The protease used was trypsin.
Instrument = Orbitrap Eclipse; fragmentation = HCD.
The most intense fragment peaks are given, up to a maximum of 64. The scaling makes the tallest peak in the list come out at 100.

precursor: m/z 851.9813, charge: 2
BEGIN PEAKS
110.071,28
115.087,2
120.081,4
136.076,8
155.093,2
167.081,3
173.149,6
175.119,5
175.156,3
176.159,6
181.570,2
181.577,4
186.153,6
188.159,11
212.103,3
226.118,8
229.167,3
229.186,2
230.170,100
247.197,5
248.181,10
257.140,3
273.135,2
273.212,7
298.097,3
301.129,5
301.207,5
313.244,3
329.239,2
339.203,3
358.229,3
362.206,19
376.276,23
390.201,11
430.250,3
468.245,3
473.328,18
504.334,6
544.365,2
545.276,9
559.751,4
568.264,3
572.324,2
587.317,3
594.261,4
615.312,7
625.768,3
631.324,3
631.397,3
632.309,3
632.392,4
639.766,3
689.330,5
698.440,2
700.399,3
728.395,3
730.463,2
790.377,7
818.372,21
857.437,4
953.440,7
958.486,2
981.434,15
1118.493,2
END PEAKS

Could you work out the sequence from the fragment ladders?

For the precursor at m/z 851.9813 in charge state 2+, the neutral mass is 1701.948 Da.

y ions, from the C-terminus, starting at water plus a proton (19.018):
y1 376.276: +357.258 = K(+229.16)
y2 504.334: +128.058 = Q
y3 632.392: +128.058 = Q
Whole peptide (MH+) minus the last y ion: 1070.56 = an unread stretch

b ions read from the N-terminal end; the starting point is a proton (1.007):
b1 390.201: +389.194 = C(+57.02) with the terminal +229.16
b3 615.312: +225.111 = maybe P + Q; order not shown
b4 728.395: +113.083 = L/I
b5 857.437: +129.042 = E
b6 958.486: +101.049 = T

b 958.486 plus y 632.392 differs from the neutral mass plus two protons by 113.08 = L/I

These singly charged ions give only part of the sequence: (tmt)-C(cam)[225.111 Da]LETLQQK(tmt). Each L may be isoleucine.

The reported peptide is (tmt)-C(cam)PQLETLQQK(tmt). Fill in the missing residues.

225.111 Da is PQ, whose residues add up to 225.111.
The whole peptide comes to 1701.949 Da, against 1701.948 measured.

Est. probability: 0.99
Assignments:
230.170: whole tag
362.206: a1
376.276: y1
390.201: b1
504.334: y2
587.317: a3
615.312: b3
632.392: y3
700.399: a4
728.395: b4
857.437: b5
958.486: b6